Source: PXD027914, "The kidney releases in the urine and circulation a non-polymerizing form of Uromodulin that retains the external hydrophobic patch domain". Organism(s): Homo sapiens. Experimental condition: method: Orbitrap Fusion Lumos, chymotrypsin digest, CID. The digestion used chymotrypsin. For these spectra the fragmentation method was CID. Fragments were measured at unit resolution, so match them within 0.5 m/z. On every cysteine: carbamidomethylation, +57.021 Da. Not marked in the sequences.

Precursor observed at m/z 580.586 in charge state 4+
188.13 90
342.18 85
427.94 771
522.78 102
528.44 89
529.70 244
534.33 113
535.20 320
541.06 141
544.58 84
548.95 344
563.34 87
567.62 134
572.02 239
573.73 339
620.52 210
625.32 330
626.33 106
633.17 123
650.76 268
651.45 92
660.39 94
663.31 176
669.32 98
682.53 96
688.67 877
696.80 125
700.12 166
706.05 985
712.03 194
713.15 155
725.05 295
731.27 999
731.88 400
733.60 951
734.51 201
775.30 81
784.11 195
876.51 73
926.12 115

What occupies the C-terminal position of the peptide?
It is tryptophan (W).

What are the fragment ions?
342.18 (y2+); 427.94 (y7++); 528.44 (b9++); 541.06 (y9++); 620.52 (b11++); 625.32 (y5+); 626.33 (y5+ 13C); 633.17 (y11++); 650.76 (y17+++); 669.32 (b12++); 688.67 (y18+++); 696.80 (y12++); 706.05 (b19+++); 731.27 (y19+++); 733.60 (b13++); 784.11 (b14++); 926.12 (y16++)

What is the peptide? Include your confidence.
1. KKIVDQNTKLAPETKAVIHW (prob. 0.99)

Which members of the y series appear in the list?
y2, y5, y7, y9, y11, y12, y16, y17, y18 and y19.